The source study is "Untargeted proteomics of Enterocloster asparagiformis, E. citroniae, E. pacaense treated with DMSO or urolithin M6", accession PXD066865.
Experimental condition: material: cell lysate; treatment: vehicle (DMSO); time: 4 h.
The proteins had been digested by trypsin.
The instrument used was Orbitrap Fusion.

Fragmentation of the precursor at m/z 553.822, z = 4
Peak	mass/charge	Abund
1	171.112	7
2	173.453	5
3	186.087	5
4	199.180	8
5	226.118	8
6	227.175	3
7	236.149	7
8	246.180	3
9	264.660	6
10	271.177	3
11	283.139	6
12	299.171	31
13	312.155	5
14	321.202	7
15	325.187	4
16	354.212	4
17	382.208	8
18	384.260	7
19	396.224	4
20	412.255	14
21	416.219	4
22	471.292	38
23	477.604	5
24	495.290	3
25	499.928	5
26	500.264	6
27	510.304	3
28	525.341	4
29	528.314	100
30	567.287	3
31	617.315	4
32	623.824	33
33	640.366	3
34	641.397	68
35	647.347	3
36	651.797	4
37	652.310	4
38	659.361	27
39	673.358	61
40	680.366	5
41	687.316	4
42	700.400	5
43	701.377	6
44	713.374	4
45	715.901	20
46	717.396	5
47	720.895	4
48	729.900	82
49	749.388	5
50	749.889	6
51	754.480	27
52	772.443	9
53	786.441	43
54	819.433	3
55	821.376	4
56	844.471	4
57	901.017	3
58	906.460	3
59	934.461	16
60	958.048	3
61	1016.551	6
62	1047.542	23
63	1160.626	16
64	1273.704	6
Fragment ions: b2 (171.112) | int(GQ) (186.087) | int(II-CO) (199.180) | int(PQ) (226.118) | int(II) (227.175) | y4++ (236.149) | y2 (246.180) | y5++ (264.660) | a3 (271.177) | int(GPQ) (283.139) | b3 (299.171) | int(PDV) (312.155) | y6++ (321.202) | int(PQV) (325.187) | int(GPQV) (382.208) | a4 (384.260) | int(LGPQ) (396.224) | b4 (412.255) | b11+++ (416.219) | y4 (471.292) | b5 (525.341) | y5 (528.314) | b11++ (623.824) | b6 (640.366) | y6 (641.397) | b12++ (673.358) | y19+++ (700.400) | b13-H2O++ (720.895) | b13++ (729.900) | y7 (754.480) | b14++ (786.441) | y15++ (844.471) | y16++ (901.017) | b9-H2O (1016.551)
Rank 1: IGQIIDEKHPDVILLGPQVK
Estimated confidence: firm, 99%
Runners-up: -
Formula: C101H170N26O29; Matched intensity: 74%; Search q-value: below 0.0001; Neutral mass: 2211.259 Da; Residues the ladder does not order: E7-D11, P17-Q18, V19-K20